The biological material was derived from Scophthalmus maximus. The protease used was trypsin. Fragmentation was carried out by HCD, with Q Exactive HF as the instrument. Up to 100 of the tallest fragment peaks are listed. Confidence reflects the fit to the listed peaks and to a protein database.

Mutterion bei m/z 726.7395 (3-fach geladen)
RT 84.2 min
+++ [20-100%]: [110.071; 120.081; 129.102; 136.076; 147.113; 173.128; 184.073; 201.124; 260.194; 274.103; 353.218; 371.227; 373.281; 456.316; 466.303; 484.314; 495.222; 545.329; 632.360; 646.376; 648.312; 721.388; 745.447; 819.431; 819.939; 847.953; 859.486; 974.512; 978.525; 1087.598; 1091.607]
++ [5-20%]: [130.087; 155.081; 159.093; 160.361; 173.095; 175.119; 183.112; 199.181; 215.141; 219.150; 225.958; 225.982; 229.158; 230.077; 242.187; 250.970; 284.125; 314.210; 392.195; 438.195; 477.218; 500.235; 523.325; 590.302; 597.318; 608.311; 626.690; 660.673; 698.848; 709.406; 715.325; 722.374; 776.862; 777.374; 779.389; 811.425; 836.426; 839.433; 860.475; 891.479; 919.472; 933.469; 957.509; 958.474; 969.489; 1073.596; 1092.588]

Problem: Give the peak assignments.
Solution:
974.512 y_9
646.376 y_6
173.128 a_2
201.124 b_2
260.194 y_2
978.525 b_11
371.227 b_4
1091.607 b_12
1087.598 y_10
859.486 y_8
847.953 y_17++
484.314 b_5
466.303 b_5-H2O
819.939 y_16++ iso1
274.103 int(TGD)
545.329 y_5
456.316 a_5
819.431 y_16++
373.281 y_3
353.218 b_4-H2O
745.447 y_7
230.077 int(DN)
1073.596 b_12-H2O
438.195 int(PGPAD)
242.187 y_2-H2O
839.433 y_17-NH3++
314.210 b_3
523.325 b_6-H2O
183.112 b_2-H2O
284.125 int(PAD)
155.081 int(GP)

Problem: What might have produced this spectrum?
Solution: TVLGIGPGPADLIDNVTGDLKL - 99%